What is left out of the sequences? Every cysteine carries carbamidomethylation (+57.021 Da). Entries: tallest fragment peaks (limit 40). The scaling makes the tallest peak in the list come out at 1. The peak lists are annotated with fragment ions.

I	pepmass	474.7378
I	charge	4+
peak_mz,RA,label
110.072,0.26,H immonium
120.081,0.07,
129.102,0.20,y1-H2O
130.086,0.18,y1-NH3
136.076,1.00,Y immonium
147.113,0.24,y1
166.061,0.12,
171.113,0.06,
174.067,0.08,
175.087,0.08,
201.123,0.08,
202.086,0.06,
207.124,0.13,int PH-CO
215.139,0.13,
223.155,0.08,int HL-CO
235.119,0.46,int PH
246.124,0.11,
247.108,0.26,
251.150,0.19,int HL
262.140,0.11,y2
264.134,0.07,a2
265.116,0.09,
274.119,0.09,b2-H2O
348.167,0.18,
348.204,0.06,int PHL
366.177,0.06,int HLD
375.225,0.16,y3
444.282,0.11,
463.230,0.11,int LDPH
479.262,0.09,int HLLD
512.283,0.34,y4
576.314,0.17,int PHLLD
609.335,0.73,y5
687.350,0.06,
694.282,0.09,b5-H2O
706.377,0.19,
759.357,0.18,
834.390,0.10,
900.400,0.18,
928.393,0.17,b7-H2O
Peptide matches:
1. QYYEQPHLLDPHLDK (0.90)
Modifications: none | Explained intensity: 70% | Bond coverage: 5 of 14 | Precursor neutral mass: 1894.922 Da

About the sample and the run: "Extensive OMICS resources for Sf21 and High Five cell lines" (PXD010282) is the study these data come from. Species in the dataset: Spodoptera frugiperda and Trichoplusia ni. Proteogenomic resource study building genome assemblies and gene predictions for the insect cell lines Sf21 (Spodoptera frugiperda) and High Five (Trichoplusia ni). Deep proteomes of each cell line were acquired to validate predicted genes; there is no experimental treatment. Proteins were digested with trypsin. The software merged each recognised isotope cluster into one peak at charge 1.